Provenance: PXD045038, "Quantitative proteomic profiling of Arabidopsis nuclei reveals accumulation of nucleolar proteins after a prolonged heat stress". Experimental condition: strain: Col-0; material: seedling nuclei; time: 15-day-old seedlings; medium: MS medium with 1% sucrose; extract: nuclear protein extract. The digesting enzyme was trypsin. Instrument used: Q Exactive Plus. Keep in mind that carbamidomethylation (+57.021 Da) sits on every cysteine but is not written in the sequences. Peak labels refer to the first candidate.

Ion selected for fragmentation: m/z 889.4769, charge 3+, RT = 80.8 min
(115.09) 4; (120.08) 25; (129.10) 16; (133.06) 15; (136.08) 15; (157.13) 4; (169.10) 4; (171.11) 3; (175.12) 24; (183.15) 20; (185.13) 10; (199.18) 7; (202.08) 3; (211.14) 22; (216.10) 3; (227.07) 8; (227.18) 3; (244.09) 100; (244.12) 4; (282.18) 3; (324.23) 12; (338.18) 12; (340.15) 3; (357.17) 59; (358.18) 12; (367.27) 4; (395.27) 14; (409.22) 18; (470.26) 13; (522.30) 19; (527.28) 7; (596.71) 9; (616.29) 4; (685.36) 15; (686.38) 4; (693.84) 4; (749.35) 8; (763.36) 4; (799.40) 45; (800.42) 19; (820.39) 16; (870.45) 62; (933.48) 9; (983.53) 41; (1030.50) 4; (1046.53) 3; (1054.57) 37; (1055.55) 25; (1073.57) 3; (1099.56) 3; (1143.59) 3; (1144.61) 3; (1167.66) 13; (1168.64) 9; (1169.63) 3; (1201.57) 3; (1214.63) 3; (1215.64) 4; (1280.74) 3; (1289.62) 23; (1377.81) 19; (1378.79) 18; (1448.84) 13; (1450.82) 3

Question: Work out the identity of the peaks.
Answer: 175.12 (y1 +R), 338.18 (y2 +Y), 409.22 (y3 +A), 522.30 (y4 +I), 685.36 (y5 +Y), 799.40 (y6 +N), 870.45 (y7 +A), 983.53 (y8 +L), 1054.57 (y9 +A), 1167.66 (y10 +L), 1280.74 (y11 +L), 1377.81 (y12 +P), 1448.84 (y13 +A), 244.09 (b2 +DQ), 357.17 (b3 +L), 470.26 (b4 +L), 527.28 (b5 +G), 1289.62 (b12), 693.84 (b13(2+) +P), 227.07 (b2-NH3), 340.15 (b3-NH3), 1201.57 (b11-NH3), 216.10 (a2), 157.13 (internal LA-CO), 169.10 (internal AP), 171.11 (internal LG), 183.15 (internal PL-CO), 185.13 (internal LA), 199.18 (internal LL-CO), 211.14 (internal PL), 227.18 (internal LL), 282.18 (internal APL), 324.23 (internal PLL), 395.27 (internal APLL), 120.08 (Imm-F), 136.08 (Imm-Y)

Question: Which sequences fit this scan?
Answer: {"DQLLGFDSDKVAPLLALANYIAYR": 0.99}

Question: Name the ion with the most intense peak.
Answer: m/z 244.09 is identified as b2, representing the first 2 residues (DQ), charge 1+.

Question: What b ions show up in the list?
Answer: b2, b3, b4, b5, b12 and b13.

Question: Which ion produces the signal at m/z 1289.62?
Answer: For m/z 1289.62, the assignment is b12: the first 12 residues (DQLLGFDSDKVA), charge 1+.